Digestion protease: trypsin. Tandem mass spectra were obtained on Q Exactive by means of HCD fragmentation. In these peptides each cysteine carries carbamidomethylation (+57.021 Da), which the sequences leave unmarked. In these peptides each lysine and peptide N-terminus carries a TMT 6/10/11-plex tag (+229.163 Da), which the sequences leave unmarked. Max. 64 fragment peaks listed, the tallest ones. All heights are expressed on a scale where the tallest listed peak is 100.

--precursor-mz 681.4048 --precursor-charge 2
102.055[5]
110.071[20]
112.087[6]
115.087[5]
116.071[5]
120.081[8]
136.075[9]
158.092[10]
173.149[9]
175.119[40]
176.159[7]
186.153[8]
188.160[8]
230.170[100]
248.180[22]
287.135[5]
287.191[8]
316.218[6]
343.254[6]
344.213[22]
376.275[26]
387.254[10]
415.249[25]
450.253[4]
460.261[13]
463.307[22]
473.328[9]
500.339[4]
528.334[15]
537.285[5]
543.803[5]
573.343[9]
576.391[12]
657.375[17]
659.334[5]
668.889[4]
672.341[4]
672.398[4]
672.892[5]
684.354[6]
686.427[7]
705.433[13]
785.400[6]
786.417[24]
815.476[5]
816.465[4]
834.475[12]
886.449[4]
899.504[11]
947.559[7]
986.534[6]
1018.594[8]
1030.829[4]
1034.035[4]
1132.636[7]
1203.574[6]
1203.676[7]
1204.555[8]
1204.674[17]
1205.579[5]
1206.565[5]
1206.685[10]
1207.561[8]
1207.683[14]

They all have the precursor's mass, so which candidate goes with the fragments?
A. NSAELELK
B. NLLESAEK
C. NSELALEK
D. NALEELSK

Answer: D, NALEELSK. b and y ion matches: 4 for A, 4 for B, 4 for C and 14 for D.

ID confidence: very strong, 99%
Fragment matches:
E immonium: 102.055
tag ion: 230.170
a_1: 316.218
b_1: 344.213
y_1: 376.275
a_2: 387.254
b_2: 415.249
y_2: 463.307
a_3: 500.339
b_3: 528.334
y_3: 576.391
b_4: 657.375
parent-H2O++: 672.398
parent-NH3++: 672.892
y_4: 705.433
b_5: 786.417
y_5-H2O: 816.465
y_5: 834.475
b_6: 899.504
y_6: 947.559
b_7: 986.534
y_7: 1018.594